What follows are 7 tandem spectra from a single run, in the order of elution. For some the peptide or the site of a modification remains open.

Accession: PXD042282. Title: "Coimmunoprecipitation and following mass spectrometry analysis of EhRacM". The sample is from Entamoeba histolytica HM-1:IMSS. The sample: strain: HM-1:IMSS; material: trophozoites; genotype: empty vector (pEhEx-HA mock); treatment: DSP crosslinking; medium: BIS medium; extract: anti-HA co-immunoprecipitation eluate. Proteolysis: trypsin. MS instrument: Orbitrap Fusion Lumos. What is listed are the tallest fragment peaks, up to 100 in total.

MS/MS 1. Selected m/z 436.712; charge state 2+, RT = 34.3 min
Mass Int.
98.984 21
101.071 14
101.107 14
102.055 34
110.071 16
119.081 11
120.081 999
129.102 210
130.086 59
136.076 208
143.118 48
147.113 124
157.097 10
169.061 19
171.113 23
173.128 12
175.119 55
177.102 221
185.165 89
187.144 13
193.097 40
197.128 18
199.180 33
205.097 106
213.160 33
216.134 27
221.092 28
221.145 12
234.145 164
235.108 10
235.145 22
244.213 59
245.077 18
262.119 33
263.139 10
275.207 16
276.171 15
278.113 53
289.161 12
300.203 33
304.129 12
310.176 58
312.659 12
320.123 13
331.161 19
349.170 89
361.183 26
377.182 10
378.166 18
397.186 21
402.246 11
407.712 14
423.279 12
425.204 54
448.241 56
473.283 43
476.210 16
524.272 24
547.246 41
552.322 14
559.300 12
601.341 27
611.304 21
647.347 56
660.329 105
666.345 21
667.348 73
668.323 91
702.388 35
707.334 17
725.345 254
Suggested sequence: FGGYVN[Deamidated]SK
Confidence in the match: 99%
Lower-ranked matches: none close
Chemical formula: C40H57N9O13
Matched intensity: 69%
Order taken from the database: none
Fragment annotation:
147.113 → y(1) +K
234.145 → y(2) +S
349.170 → y(3) +N[Deamidated]
448.241 → y(4) +V
611.304 → y(5) +Y
668.323 → y(6) +G
725.345 → y(7) +G
205.097 → b(2) +FG
262.119 → b(3) +G
129.102 → y(1)-H2O
130.086 → y(1)-NH3
216.134 → y(2)-H2O
331.161 → y(3)-H2O
707.334 → y(7)-H2O
177.102 → a(2)
193.097 → internal-GY-CO
221.092 → internal-GY
235.145 → internal-YV-CO
263.139 → internal-YV
278.113 → internal-GGY
377.182 → internal-GGYV
378.166 → internal-YVN[Deamidated]
101.107 → immonium K
120.081 → immonium F
136.076 → immonium Y

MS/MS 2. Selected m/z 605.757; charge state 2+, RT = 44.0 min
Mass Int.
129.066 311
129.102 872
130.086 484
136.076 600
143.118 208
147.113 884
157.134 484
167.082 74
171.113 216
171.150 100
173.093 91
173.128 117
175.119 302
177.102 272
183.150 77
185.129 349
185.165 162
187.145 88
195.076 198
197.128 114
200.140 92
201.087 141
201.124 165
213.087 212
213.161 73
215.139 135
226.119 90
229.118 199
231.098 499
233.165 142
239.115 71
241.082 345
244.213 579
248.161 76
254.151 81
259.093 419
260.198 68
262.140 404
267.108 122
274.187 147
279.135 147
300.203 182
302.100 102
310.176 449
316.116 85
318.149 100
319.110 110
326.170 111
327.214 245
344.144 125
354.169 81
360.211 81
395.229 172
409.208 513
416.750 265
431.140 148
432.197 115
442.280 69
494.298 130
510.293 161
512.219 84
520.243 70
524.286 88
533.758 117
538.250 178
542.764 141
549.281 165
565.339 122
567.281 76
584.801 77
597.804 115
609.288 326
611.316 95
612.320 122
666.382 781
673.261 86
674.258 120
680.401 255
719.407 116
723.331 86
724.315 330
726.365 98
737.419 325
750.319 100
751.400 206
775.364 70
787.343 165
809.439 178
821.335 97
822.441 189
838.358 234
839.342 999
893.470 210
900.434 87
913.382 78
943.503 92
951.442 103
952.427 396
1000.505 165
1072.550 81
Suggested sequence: EEIDN[Deamidated]AEFDK
Confidence in the match: 98%
Lower-ranked matches: none close
Chemical formula: C51H75N11O23
Matched intensity: 36%
Order taken from the database: none
Fragment annotation:
147.113 → y(1) +K
262.140 → y(2) +D
409.208 → y(3) +F
538.250 → y(4) +E
609.288 → y(5) +A
724.315 → y(6) +N[Deamidated]
839.342 → y(7) +D
952.427 → y(8) +I
259.093 → b(2) +EE
673.261 → b(6)
129.102 → y(1)-H2O
130.086 → y(1)-NH3
520.243 → y(4)-H2O
821.335 → y(7)-H2O
241.082 → b(2)-H2O
354.169 → b(3)-H2O
231.098 → a(2)
302.100 → internal-DN[Deamidated]A
316.116 → internal-N[Deamidated]AE
344.144 → internal-IDN[Deamidated]
431.140 → internal-DN[Deamidated]AE

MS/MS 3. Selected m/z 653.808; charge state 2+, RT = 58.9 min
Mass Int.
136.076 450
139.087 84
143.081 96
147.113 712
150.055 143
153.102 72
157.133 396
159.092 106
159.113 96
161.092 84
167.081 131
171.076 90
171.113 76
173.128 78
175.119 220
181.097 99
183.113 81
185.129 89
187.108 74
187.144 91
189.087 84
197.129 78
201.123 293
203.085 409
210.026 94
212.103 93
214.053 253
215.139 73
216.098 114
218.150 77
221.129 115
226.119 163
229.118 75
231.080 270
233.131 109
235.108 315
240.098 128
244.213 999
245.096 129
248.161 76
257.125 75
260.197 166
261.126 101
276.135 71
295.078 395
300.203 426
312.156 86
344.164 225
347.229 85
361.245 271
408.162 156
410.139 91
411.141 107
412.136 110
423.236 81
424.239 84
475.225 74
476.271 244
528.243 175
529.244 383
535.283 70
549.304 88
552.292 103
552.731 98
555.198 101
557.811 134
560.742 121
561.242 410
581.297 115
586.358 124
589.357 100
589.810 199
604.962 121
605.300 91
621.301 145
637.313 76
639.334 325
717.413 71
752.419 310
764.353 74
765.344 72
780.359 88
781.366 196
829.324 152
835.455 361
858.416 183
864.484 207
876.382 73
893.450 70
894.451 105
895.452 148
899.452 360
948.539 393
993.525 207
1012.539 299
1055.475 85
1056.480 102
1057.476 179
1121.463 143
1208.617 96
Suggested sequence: MM[Dioxidation]LM[Oxidation]IYDTLK
Confidence in the match: 50%
Lower-ranked matches: M[Dioxidation]MLM[Oxidation]IYDTLK 35%
Fragment annotation under the best match:
147.113 → y(1) +K
260.197 → y(2) +L
361.245 → y(3) +T
476.271 → y(4) +D
639.334 → y(5) +Y
752.419 → y(6) +I
899.452 → y(7) +M[Oxidation]
1012.539 → y(8) +L
295.078 → b(2) +MM[Dioxidation]
408.162 → b(3) +L
555.198 → b(4) +M[Oxidation]
835.455 → y(7)-CH4SO
948.539 → y(8)-CH4SO
136.076 → immonium Y

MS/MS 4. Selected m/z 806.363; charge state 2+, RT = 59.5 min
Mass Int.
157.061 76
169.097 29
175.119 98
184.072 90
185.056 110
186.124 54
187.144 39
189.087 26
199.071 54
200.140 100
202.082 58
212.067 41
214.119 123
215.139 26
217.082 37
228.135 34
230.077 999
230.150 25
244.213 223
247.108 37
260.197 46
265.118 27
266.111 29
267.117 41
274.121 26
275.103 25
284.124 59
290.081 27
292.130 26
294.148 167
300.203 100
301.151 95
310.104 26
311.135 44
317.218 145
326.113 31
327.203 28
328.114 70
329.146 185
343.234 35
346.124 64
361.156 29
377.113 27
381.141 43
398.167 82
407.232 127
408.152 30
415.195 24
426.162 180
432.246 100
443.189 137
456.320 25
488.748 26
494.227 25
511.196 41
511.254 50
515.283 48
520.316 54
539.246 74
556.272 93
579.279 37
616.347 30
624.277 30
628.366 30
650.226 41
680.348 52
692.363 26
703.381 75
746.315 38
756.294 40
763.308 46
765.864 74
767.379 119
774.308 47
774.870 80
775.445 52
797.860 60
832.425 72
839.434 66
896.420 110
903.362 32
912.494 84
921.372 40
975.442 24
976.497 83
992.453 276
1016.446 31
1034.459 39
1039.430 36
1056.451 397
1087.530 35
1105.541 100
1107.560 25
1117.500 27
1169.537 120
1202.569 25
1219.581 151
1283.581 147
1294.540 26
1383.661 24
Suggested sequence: NN[Deamidated]VNIC[Carbamidomethyl]ESC[Carbamidomethyl]LLM[Oxidation]K
Confidence in the match: 75%
Lower-ranked matches: N[Deamidated]NVNIC[Carbamidomethyl]ESC[Carbamidomethyl]LLM[Oxidation]K 20%
Fragment annotation under the best match:
294.148 → y(2) +M[Oxidation]K
407.232 → y(3) +L
520.316 → y(4) +L
680.348 → y(5) +C[Carbamidomethyl]
767.379 → y(6) +S
896.420 → y(7) +E
1056.451 → y(8) +C[Carbamidomethyl]
1169.537 → y(9) +I
1283.581 → y(10) +N
230.077 → b(2) +NN[Deamidated]
329.146 → b(3) +V
443.189 → b(4) +N
556.272 → b(5) +I
230.150 → y(2)-CH4SO
343.234 → y(3)-CH4SO
456.320 → y(4)-CH4SO
616.347 → y(5)-CH4SO
703.381 → y(6)-CH4SO
832.425 → y(7)-CH4SO
992.453 → y(8)-CH4SO
1039.430 → y(8)-NH3
1105.541 → y(9)-CH4SO
1219.581 → y(10)-CH4SO
212.067 → b(2)-H2O
311.135 → b(3)-H2O
426.162 → b(4)-NH3
539.246 → b(5)-NH3
202.082 → a(2)
301.151 → a(3)
415.195 → a(4)
186.124 → internal-VN-CO
189.087 → internal-ES-CO
199.071 → internal-ES-H2O
200.140 → internal-NI-CO
214.119 → internal-VN
217.082 → internal-ES
228.135 → internal-NI
274.121 → internal-IC[Carbamidomethyl]
290.081 → internal-C[Carbamidomethyl]E
327.203 → internal-VNI
361.156 → internal-SC[Carbamidomethyl]L
377.113 → internal-C[Carbamidomethyl]ES

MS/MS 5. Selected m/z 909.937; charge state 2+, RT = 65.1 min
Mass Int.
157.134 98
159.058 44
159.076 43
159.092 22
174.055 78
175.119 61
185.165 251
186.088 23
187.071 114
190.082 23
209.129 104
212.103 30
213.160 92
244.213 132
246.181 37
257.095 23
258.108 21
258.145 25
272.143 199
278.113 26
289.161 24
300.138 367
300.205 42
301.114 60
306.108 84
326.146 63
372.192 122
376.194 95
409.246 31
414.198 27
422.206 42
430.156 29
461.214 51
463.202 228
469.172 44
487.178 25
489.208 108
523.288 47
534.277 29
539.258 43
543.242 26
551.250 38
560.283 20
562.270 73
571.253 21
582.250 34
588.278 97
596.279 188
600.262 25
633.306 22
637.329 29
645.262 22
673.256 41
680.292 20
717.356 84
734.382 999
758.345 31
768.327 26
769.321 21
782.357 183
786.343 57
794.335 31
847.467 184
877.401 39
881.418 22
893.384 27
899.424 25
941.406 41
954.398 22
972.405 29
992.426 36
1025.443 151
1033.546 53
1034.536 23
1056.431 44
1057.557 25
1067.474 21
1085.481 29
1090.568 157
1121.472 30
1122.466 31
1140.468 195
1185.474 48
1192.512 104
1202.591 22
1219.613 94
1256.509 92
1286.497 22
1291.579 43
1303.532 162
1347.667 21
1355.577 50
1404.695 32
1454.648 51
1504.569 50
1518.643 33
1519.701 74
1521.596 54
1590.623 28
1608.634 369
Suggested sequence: GELN[Deamidated]GQEGWIPNNYVK
Confidence in the match: 98%
Lower-ranked matches: none close
Chemical formula: C81H119N21O27
Matched intensity: 33%
Order taken from the database: L3-N4, V15-K16
Fragment annotation:
246.181 → y(2) +VK
409.246 → y(3) +Y
523.288 → y(4) +N
637.329 → y(5) +N
734.382 → y(6) +P
847.467 → y(7) +I
1033.546 → y(8) +W
1090.568 → y(9) +G
1219.613 → y(10) +E
1347.667 → y(11) +Q
1404.695 → y(12) +G
881.418 → y(15)^2 +ELN[Deamidated]
187.071 → b(2) +GE
600.262 → b(6)
972.405 → b(9) +EGW
1085.481 → b(10) +I
717.356 → y(6)-NH3
1202.591 → y(10)-NH3
582.250 → b(6)-H2O
954.398 → b(9)-H2O
1067.474 → b(10)-H2O
159.076 → a(2)
301.114 → internal-N[Deamidated]GQ
326.146 → internal-PNN
414.198 → internal-LN[Deamidated]GQ
430.156 → internal-N[Deamidated]GQE
489.208 → internal-PNNY
588.278 → internal-PNNYV
159.092 → immonium W

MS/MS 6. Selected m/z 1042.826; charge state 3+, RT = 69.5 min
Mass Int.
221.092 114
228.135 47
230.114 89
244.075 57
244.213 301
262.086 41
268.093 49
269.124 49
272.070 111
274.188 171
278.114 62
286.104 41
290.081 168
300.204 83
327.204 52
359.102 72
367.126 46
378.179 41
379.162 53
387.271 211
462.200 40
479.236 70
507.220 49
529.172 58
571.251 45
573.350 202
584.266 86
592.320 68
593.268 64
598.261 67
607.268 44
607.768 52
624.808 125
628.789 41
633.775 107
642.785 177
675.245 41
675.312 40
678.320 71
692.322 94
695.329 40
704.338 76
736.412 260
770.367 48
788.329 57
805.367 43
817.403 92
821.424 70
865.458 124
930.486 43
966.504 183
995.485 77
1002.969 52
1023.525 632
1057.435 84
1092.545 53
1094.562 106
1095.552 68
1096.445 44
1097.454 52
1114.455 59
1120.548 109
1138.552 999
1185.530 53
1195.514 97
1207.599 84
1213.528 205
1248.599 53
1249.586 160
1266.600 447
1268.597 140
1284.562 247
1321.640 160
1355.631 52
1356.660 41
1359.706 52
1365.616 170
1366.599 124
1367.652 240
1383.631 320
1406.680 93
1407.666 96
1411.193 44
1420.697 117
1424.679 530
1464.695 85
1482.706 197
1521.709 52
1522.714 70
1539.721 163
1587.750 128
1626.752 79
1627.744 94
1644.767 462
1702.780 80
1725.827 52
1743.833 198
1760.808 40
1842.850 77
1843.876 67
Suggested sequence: EC[Carbamidomethyl]SSTQLNHGVAVVGYGTQN[Deamidated]GTEYWIVR
Confidence in the match: 99%
Lower-ranked matches: none close
Chemical formula: C135H204N38O46S
Matched intensity: 78%
Order taken from the database: E1-C2, S3-H9, V27-R28
Fragment annotation:
274.188 → y(2) +VR
387.271 → y(3) +I
573.350 → y(4) +W
736.412 → y(5) +Y
865.458 → y(6) +E
966.504 → y(7) +T
1023.525 → y(8) +G
1138.552 → y(9) +N[Deamidated]
1266.600 → y(10) +Q
1367.652 → y(11) +T
1424.679 → y(12) +G
1587.750 → y(13) +Y
1644.767 → y(14) +G
1743.833 → y(15) +V
290.081 → b(2) +EC[Carbamidomethyl]
1057.435 → b(9)
1114.455 → b(10) +G
1213.528 → b(11) +V
607.268 → b(11)^2
1284.562 → b(12) +A
642.785 → b(12)^2
1383.631 → b(13) +V
692.322 → b(13)^2
1482.706 → b(14) +V
1539.721 → b(15) +G
770.367 → b(15)^2
1702.780 → b(16) +Y
1120.548 → y(9)-H2O
1248.599 → y(10)-H2O
1249.586 → y(10)-NH3
624.808 → y(10)-H2O^2
1406.680 → y(12)-H2O
1407.666 → y(12)-NH3
704.338 → y(12)-NH3^2
1626.752 → y(14)-H2O
1627.744 → y(14)-NH3
1725.827 → y(15)-H2O
272.070 → b(2)-H2O
359.102 → b(3)-H2O
675.245 → b(6)-H2O
788.329 → b(7)-H2O
1096.445 → b(10)-H2O
1195.514 → b(11)-H2O
598.261 → b(11)-H2O^2
633.775 → b(12)-H2O^2
1365.616 → b(13)-H2O
1366.599 → b(13)-NH3
1464.695 → b(14)-H2O
1521.709 → b(15)-H2O
1842.850 → b(18)-H2O
262.086 → a(2)
1185.530 → a(11)
1355.631 → a(13)
221.092 → internal-GY
228.135 → internal-LN
230.114 → internal-TQ
278.114 → internal-GYG
327.204 → internal-GVAV
379.162 → internal-GYGT
607.768 → b(11)^2 M+1
1097.454 → b(10)-H2O M+1
1522.714 → b(15)-H2O M+1

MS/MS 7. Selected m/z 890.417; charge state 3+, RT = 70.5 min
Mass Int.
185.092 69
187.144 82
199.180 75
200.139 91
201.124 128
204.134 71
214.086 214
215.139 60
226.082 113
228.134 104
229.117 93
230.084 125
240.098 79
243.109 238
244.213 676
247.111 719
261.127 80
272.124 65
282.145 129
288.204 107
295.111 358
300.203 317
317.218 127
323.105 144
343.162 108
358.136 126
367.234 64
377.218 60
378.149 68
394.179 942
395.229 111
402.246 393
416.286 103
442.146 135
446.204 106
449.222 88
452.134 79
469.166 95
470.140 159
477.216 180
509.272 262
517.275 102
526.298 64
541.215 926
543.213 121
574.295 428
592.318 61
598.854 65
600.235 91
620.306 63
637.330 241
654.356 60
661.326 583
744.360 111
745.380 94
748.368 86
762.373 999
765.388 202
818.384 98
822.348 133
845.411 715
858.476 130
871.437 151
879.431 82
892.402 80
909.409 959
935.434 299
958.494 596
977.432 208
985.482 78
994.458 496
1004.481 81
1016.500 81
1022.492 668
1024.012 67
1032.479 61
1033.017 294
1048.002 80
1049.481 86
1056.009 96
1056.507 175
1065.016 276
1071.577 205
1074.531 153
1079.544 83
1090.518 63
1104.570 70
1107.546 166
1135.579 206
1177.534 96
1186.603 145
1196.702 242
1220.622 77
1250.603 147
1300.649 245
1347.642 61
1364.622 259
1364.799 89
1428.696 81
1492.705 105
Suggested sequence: VMFM[Dioxidation]PPSLNQQNDLLM[Oxidation]TSGDNLR
Confidence in the match: 60%
Lower-ranked matches: VM[Dioxidation]FMPPSLNQQNDLLM[Oxidation]TSGDNLR 25%
Fragment annotation under the best match:
288.204 → y(2) +LR
402.246 → y(3) +N
517.275 → y(4) +D
574.295 → y(5) +G
661.326 → y(6) +S
762.373 → y(7) +T
909.409 → y(8) +M[Oxidation]
1022.492 → y(9) +L
1135.579 → y(10) +L
1250.603 → y(11) +D
1492.705 → y(13) +QN
1016.500 → y(18)^2
1065.016 → y(19)^2 +P
541.215 → b(4)
822.348 → b(7) +PPS
935.434 → b(8) +L
1049.481 → b(9) +N
1177.534 → b(10) +Q
744.360 → y(7)-H2O
845.411 → y(8)-CH4SO
446.204 → y(8)-H2O^2
958.494 → y(9)-CH4SO
1004.481 → y(9)-H2O
1071.577 → y(10)-CH4SO
1186.603 → y(11)-CH4SO
1300.649 → y(12)-CH4SO
1033.017 → y(19)-CH4SO^2
1056.009 → y(19)-H2O^2
1056.507 → y(19)-NH3^2
282.145 → internal-PPS
343.162 → internal-NDL
358.136 → internal-QND
395.229 → internal-PPSL
442.146 → internal-MFM[Dioxidation]
509.272 → internal-PPSLN
637.330 → internal-PPSLNQ